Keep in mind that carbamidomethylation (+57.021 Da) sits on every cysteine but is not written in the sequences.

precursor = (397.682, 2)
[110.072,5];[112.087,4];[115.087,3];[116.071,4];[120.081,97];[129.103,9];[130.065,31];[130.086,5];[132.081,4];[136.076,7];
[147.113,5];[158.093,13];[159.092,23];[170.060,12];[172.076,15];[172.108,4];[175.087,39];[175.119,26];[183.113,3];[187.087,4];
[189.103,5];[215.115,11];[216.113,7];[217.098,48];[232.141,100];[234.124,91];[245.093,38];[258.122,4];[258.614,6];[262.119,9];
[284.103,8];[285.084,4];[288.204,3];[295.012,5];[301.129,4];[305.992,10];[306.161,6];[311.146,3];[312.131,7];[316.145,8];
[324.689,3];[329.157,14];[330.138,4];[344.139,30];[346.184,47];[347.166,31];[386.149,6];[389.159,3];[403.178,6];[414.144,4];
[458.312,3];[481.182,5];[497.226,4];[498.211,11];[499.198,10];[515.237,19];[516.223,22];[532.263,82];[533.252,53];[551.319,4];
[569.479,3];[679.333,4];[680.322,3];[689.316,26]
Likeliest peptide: NFWN[Deamidated]GR (probable, 90%) or N[Deamidated]FWNGR (outside chance, 10%)
Same sequence; the site is what is uncertain.
Chemical formula: C36H47N11O10
Calculated mass: 793.3507 Da
Share of listed intensity explained: 52%
Cleavages seen: 5 of 5
Order taken from the database: none
Fragment annotation, assuming the first: 112.087 is R-NH3 immonium; 120.081 is F immonium; 158.093 is y1-NH3; 159.092 is W immonium; 175.119 is y1; 215.115 is y2-NH3; 232.141 is y2; 234.124 is a2; 245.093 is b2-NH3; 258.614 is y4-NH3 2+; 262.119 is b2; 329.157 is y3-H2O; 330.138 is y3-NH3; 347.166 is y3; 515.237 is y4-H2O; 516.223 is y4-NH3; 533.252 is y4; 680.322 is y5

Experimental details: In terms of species, the sample is from Homo sapiens. Proteolytic enzyme: trypsin. Fragmentation: HCD.